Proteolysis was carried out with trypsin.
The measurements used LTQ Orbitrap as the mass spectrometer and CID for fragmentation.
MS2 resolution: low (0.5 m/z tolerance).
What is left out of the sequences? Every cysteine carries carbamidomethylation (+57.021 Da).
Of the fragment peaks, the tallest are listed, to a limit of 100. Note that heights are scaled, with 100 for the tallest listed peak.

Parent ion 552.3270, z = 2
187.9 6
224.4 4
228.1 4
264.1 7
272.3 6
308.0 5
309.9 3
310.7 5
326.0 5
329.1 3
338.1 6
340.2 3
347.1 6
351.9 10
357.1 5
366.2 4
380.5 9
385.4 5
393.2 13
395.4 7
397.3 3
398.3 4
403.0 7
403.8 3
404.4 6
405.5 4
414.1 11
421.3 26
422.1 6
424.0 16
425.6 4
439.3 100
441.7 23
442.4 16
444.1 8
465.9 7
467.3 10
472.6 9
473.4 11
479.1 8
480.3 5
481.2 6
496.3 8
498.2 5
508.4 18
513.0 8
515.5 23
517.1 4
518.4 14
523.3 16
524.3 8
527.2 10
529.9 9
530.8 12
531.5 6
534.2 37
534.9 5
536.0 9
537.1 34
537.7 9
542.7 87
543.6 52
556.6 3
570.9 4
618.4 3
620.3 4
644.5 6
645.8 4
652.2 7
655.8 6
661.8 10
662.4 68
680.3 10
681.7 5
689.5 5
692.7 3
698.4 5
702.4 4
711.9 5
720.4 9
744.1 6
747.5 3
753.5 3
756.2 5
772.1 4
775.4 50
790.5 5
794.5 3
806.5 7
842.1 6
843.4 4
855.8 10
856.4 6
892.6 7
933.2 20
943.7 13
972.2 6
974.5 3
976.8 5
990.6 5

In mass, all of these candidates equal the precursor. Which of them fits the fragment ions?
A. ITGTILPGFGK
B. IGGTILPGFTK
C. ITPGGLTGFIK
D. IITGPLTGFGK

B: IGGTILPGFTK.

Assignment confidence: 99%
What each peak is:
  228.1 b3
  329.1 b4
  395.4 y3
  442.4 b5
  467.3 y9 2+
  644.5 y6-H2O
  662.4 y6
  775.4 y7
  856.4 b9
  990.6 y10